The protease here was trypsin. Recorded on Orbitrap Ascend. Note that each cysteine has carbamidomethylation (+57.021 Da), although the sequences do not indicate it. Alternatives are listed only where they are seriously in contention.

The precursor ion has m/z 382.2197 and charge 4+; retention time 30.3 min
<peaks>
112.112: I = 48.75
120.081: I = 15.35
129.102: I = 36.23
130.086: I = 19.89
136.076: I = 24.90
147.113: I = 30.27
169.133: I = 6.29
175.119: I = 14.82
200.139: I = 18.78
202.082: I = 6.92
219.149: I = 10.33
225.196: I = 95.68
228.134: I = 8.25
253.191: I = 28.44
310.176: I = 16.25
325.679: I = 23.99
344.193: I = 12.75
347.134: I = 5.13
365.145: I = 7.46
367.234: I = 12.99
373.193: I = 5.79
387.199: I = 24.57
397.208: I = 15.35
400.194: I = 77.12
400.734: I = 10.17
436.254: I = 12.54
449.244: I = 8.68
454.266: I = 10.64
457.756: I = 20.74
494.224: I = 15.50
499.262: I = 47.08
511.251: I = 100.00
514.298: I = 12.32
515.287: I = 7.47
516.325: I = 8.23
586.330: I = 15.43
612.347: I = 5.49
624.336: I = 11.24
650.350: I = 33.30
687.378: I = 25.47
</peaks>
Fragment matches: 175.119 y1; 344.193 y6^2+; 387.199 y3; 400.194 b4; 400.734 y7^2+; 449.244 y8-17^2+; 457.756 y8^2+; 499.262 b5; 514.298 y9^2+; 586.330 y5; 612.347 b6; 687.378 y6
Assignment: RAGDVLNLTAKPDR
How sure: 90%
Modifications: none | Theoretical neutral mass: 1524.8372 Da | Backbone bonds with an ion: 8 of 13 | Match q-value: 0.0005